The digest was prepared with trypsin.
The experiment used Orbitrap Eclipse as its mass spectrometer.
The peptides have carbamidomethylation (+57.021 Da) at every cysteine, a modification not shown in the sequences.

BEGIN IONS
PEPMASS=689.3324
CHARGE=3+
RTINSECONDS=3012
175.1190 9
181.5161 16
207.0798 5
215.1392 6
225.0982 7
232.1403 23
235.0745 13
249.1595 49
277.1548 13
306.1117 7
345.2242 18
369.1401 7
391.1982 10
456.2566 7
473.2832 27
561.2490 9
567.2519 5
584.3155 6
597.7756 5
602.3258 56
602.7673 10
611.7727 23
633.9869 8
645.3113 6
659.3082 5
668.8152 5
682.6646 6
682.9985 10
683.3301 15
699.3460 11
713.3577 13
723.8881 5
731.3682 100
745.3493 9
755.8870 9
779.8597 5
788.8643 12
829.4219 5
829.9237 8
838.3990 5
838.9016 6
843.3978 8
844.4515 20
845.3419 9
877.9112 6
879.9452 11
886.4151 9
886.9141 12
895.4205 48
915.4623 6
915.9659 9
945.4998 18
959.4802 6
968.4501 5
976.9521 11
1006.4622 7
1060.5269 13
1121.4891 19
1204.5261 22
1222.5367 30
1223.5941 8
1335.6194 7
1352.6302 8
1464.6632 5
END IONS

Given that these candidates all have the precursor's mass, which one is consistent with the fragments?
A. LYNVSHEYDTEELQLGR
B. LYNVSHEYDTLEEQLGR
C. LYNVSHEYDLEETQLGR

B = LYNVSHEYDTLEEQLGR. b and y ions matched to peaks: 22 for A, 26 for B and 19 for C.

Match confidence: very strong, 99%
Annotation: 175.1190: y1, 215.1392: TL internal, 225.0982: SH internal, 232.1403: y2, 249.1595: a2, 277.1548: b2, 345.2242: y3, 391.1982: b3, 456.2566: y4-17, 473.2832: y4, 561.2490: b9^2+, 584.3155: y5-18, 602.3258: y5, 602.7673: b10-18^2+, 611.7727: b10^2+, 659.3082: b11-18^2+, 683.3301: prec-18^3+, 713.3577: y6-18, 731.3682: y6, 745.3493: y12^2+, 779.8597: y13-18^2+, 788.8643: y13^2+, 838.3990: y14^2+, 838.9016: y14^2+ 13C, 843.3978: b7, 844.4515: y7, 886.4151: y15-18^2+, 886.9141: y15-17^2+, 895.4205: y15^2+, 945.4998: y8, 976.9521: y16^2+, 1006.4622: b8, 1060.5269: y9, 1121.4891: b9, 1204.5261: b10-18, 1222.5367: b10, 1223.5941: y10, 1335.6194: b11, 1352.6302: y11, 1464.6632: b12